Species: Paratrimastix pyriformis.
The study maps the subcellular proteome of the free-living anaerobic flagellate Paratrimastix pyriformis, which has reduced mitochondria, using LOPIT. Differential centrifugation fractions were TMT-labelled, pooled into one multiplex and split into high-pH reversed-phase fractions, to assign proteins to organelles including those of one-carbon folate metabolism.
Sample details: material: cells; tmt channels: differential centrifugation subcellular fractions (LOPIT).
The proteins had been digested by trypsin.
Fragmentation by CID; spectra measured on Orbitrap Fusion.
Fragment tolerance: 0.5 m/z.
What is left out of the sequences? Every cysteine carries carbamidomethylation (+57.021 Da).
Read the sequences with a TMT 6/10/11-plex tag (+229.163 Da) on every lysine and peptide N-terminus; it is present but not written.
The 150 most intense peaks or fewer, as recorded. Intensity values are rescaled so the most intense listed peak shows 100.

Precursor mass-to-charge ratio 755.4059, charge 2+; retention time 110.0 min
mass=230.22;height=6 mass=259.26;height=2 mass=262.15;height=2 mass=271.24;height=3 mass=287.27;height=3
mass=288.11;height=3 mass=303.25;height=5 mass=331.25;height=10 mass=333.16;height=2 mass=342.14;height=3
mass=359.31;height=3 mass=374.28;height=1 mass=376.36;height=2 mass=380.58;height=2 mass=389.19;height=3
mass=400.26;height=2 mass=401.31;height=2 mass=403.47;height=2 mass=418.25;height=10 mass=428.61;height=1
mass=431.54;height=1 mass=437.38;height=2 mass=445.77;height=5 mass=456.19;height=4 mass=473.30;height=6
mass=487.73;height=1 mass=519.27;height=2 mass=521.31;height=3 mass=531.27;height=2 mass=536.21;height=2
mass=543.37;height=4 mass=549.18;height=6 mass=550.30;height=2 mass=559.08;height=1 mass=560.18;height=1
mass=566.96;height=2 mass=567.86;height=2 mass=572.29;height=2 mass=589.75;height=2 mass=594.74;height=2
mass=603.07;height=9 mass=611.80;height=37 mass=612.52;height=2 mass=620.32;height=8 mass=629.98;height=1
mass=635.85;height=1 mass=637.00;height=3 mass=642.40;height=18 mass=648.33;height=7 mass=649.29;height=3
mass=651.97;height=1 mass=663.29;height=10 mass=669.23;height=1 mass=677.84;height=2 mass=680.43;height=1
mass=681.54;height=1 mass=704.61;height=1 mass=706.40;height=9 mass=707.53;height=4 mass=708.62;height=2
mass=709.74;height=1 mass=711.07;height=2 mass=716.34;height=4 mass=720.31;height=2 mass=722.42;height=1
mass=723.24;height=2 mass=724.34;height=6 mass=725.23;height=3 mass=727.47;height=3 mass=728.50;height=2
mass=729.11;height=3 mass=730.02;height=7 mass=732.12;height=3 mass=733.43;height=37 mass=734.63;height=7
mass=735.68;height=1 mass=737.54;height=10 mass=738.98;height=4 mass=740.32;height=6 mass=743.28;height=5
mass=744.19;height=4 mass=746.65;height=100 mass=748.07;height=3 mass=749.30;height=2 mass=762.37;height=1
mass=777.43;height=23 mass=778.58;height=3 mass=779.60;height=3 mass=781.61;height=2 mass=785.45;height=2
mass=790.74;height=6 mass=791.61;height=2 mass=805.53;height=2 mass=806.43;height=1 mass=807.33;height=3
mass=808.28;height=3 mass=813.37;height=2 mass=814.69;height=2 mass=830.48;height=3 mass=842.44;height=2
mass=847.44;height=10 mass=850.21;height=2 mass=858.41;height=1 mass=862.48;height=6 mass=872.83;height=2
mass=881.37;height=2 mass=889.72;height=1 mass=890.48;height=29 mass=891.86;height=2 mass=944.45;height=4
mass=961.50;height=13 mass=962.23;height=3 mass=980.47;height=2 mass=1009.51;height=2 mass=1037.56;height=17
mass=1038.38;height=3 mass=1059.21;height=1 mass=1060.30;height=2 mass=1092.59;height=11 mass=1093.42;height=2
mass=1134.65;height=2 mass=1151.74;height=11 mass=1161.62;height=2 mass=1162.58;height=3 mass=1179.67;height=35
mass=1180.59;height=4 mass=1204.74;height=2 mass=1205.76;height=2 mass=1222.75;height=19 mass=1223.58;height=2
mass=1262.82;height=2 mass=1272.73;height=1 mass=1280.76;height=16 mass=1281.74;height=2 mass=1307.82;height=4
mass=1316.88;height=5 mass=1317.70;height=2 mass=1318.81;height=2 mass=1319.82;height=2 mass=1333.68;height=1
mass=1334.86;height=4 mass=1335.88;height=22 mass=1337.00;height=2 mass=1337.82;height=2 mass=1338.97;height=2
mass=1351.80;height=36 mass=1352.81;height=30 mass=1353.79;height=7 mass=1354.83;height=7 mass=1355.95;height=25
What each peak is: 359.31: y(3) +AIR, 473.30: y(4) +N, 620.32: y(5) +F, 733.43: y(6) +L, 847.44: y(7) +N, 961.50: y(8) +N, 1092.59: y(9) +M, 1179.67: y(10) +S, 331.25: b(1) +T, 418.25: b(2) +S, 663.29: b(4) +MN, 777.43: b(5) +N, 890.48: b(6) +L, 1037.56: b(7) +F, 1151.74: b(8) +N, 1222.75: b(9) +A, 1335.88: b(10) +I, 271.24: y(2)-NH3, 830.48: y(7)-NH3, 1161.62: y(10)-H2O, 1162.58: y(10)-NH3, 400.26: b(2)-H2O, 303.25: a(1), 521.31: a(3), 862.48: a(6), 1009.51: a(7), 746.65: p-H2O^2+, 778.58: b(5) isotope, 1038.38: b(7) isotope, 1093.42: y(9) isotope, 1180.59: y(10) isotope, 1223.58: b(9) isotope, 1337.00: b(10) isotope
Peptide: TSMNNLFNAIR
P(correct): 0.99
Could also be: n/a
PTMs: only the fixed ones | Formula: C62[13C]4H109N18[15N]O19S | Calculated monoisotopic mass: 1508.7972 Da | Precursor error: +0.0 ppm | Intensity explained: 47% | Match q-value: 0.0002 | Precursor neutral mass: 1508.797 Da